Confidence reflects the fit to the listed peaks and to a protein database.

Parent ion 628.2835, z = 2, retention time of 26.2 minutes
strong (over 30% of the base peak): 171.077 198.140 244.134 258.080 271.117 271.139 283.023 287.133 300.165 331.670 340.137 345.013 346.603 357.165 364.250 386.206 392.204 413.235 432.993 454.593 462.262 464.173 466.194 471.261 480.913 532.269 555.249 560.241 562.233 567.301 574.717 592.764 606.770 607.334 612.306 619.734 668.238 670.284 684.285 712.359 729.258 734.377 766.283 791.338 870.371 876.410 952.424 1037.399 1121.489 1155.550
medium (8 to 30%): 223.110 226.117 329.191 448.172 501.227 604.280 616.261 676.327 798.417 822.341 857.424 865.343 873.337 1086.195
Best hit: K(+43.01)DVDEAYMNK
Chance of being right: 0.80
Lower-ranked matches: (+43.01)-KDVDEAYMNK 0.05
The peaks do not settle the modification site.
Precursor neutral mass: 1254.552 Da
Interpreted peaks (best match):
y3: 392.204
y4: 555.249
y7: 870.371
b2: 287.133
b3: 386.206
b4: 501.227
y2-NH3: 244.134
y8-NH3: 952.424
b6-NH3: 684.285

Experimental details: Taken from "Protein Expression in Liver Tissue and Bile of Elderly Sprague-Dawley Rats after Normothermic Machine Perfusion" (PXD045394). The sample comes from Rattus norvegicus. Liver tissue homogenized and lyophilized; bile after 6 h perfusion; FASP digestion and desalting; nanoHPLC (UltiMate 3000) coupled to ESI-QTOF Impact II; ProteinScape label-free quantification, emPAI for bile. The sample: strain: Sprague-Dawley; material: liver tissue. Enzymatic digestion was performed using trypsin. Data were collected on impact II.